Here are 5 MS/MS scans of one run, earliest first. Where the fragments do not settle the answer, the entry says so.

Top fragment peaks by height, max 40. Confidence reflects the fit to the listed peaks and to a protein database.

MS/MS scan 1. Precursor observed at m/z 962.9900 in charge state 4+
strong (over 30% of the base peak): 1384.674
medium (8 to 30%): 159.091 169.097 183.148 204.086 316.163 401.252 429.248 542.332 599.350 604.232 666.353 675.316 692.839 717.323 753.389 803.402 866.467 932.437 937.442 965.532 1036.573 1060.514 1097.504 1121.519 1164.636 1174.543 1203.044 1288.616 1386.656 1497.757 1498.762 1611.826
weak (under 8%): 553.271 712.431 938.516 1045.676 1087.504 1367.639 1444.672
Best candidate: NSEAAMLQELNFGAYLGLPAFLLPLNQEDNTNLAR as its M+1 isotope
Match confidence: 85%
Chemical formula: C171H267N45O54S; From protein: Protein arginine N-methyltransferase 5 (PRMT5, O14744); Residues: 102-136; Protein's organism: Homo sapiens; Observed mass: 3847.931 Da (M+1 peak)
Explained peaks:
  316.163 internal PAF
  429.248 internal LPAF
  542.332 internal PAFLL
  604.232 b6
  692.839 y12²⁺
  717.323 b7
  803.402 y7
  932.437 y8
  1060.514 y9
  1087.504 b10
  1174.543 y10
  1367.639 y12-NH3
  1384.674 y12
  1497.757 y13
  1498.762 y13 iso1

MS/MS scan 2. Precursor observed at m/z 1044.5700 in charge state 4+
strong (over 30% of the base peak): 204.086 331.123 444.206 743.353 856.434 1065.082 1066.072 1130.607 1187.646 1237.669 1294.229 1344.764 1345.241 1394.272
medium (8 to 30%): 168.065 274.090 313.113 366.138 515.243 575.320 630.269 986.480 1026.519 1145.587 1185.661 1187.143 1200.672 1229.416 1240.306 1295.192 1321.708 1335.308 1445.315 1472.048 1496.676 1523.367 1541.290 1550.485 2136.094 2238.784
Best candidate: DSQIADILSTSGTVVTITIMPAFIFEHIIKRMAPSIMK
Match confidence: 90%
Chemical formula: C188H312N46O54S3; From protein: Syntenin-1 (SDCBP, O00560); Residues: 251-288; Protein's organism: Homo sapiens; Observed mass: 4174.251 Da
Explained peaks:
  313.113 b3-H2O
  331.123 b3
  444.206 b4
  515.243 b5
  575.320 y5
  630.269 b6
  743.353 b7
  856.434 b8
  1065.082 y18²⁺
  1130.607 y19²⁺
  1187.143 y20²⁺
  1187.646 y20²⁺ iso1
  1237.669 y21²⁺
  1394.272 y24²⁺

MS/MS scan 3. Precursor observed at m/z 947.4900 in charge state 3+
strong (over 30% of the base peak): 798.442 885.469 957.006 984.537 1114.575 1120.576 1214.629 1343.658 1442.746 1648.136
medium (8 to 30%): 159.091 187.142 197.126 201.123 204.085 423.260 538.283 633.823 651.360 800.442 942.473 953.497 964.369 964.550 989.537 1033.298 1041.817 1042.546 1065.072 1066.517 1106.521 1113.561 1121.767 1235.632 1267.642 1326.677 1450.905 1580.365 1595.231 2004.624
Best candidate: YTN(+0.98)SGTVTLLSFLVETEVSFLDYIK
Match confidence: 55%
Other possibilities: YTNSGTVTLLSFLVETEVSFLDYIK as its M+1 isotope, probability 35%
From protein: Copine-8 (CPNE8, Q86YQ8); Residues: 279-303; Protein's organism: Homo sapiens; Observed mass: 2839.448 Da
Explained peaks for the leading candidate:
  201.123 internal TV
  423.260 y3
  538.283 y4
  651.360 y5
  798.442 y6
  885.469 y7
  984.537 y8
  1113.561 y9
  1214.629 y10
  1267.642 b12-H2O
  1343.658 y11
  1442.746 y12

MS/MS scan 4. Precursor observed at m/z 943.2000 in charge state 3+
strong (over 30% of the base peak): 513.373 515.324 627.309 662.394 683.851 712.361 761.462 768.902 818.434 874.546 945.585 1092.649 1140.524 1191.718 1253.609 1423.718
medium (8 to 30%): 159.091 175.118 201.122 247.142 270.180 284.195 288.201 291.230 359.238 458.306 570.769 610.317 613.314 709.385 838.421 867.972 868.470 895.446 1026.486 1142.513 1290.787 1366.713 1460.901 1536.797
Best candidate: VPVGQEVEGMNILGLVVFAIVFGVALR as its M+1 isotope
Match confidence: 90%
Chemical formula: C132H216N32O34S; From protein: Neutral amino acid transporter B(0) (SLC1A5, Q15758); Residues: 220-246; Protein's organism: Homo sapiens; Observed mass: 2826.578 Da (M+1 peak)
Explained peaks:
  175.118 y1
  247.142 internal VF
  270.180 internal GLV
  284.195 internal ILG
  288.201 y2
  359.238 y3
  458.306 y4
  515.324 y5
  610.317 b6
  662.394 y6
  709.385 b7
  761.462 y7
  838.421 b8
  874.546 y8
  895.446 b9
  945.585 y9
  1026.486 b10
  1092.649 y10
  1140.524 b11
  1191.718 y11
  1253.609 b12
  1290.787 y12
  1423.718 b14
  1460.901 y14
  1536.797 b15

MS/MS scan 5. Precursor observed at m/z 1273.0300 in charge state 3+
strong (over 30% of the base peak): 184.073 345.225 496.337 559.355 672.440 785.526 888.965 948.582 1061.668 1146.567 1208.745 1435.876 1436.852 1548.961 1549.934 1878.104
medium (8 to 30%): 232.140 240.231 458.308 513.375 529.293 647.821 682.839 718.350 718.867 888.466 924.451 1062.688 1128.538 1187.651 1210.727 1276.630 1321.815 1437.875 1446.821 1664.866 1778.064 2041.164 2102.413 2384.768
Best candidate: QLSLSPEEYVFAALNLYTDIINIFLYILTIIGR as its M+1 isotope
Match confidence: 45%
Other possibilities: QLSLSPEEYVFAALN(+0.98)LYTDIINIFLYILTIIGR, probability 30%; QLSLSPEEYVFAALNLYTDIIN(+0.98)IFLYILTIIGR, probability 10%
From protein: Protein lifeguard 1 (GRINA, Q7Z429); Residues: 336-368; Protein's organism: Homo sapiens; Observed mass: 3816.068 Da (M+1 peak)
Explained peaks for the leading candidate:
  232.140 y2
  345.225 y3
  458.308 y4
  529.293 b5
  559.355 y5
  672.440 y6
  785.526 y7
  948.582 y8
  1061.668 y9
  1128.538 b10-H2O
  1146.567 b10
  1208.745 y10
  1276.630 b11-NH3
  1321.815 y11
  1435.876 y12
  1548.961 y13
  1878.104 y16
  2041.164 y17

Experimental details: Taxonomy: Homo sapiens. HEK293T cells expressing GAG-bait fusions plus VSV-G and tagged VSV-G; released virus-like particles purified by single-step antibody capture; proteins digested and analysed by LC-MS/MS on a Q Exactive. Conditions of this sample: strain: HEK293T; material: virus-like particles; genotype: GAG-eDHFR bait; treatment: methotrexate-linked simvastatin. Peptides were produced with trypsin as the protease. Note that fragmentation was by HCD.